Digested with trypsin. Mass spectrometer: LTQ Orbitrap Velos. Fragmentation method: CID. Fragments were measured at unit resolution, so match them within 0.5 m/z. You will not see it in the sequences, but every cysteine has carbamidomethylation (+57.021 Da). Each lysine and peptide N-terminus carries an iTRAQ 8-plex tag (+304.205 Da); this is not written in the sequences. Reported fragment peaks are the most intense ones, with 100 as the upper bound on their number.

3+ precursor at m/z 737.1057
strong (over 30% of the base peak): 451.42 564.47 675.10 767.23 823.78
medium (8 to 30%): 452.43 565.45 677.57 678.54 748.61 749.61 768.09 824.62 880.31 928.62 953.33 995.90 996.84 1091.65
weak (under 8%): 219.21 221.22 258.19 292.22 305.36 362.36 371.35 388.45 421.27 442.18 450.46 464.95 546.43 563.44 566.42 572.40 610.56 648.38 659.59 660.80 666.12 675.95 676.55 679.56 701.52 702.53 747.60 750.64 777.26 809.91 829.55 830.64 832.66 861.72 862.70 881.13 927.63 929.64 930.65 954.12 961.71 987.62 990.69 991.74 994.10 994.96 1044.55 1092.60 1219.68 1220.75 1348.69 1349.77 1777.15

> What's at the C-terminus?
K, that is, lysine.

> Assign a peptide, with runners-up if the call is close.
1) GPIEQVYQEIAILK (confidence 0.99)

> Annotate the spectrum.
b1 362.36
y1 451.42
y1 iso1 452.43
b6²⁺ 464.95
y2 564.47
y2 iso1 565.45
b3 572.40
b8²⁺ 610.56
y3-H2O 659.59
b9²⁺ 675.10
y3 677.57
y3 iso1 678.54
b4 701.52
b4 iso1 702.53
y4 748.61
y4 iso1 749.61
b11²⁺ 767.23
b12²⁺ 823.78
b5 829.55
b5 iso1 830.64
y5 861.72
y5 iso1 862.70
b13²⁺ 880.31
b6 928.62
b6 iso1 929.64
y6 990.69
y6 iso1 991.74
b7 1091.65
b7 iso1 1092.60
b8 1219.68
b8 iso1 1220.75
b9 1348.69
b9 iso1 1349.77

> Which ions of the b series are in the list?
b1, b3, b4, b5, b6, b7, b8, b9, b11, b12 and b13.

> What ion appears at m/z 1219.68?
Ion b8 is the peak at m/z 1219.68: the first 8 residues (GPIEQVYQ), charge 1+.

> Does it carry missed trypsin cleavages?
None present.

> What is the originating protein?
Calcium/calmodulin-dependent protein kinase kinase 2 (Camkk2, O88831, Rattus norvegicus), residues 227 to 240.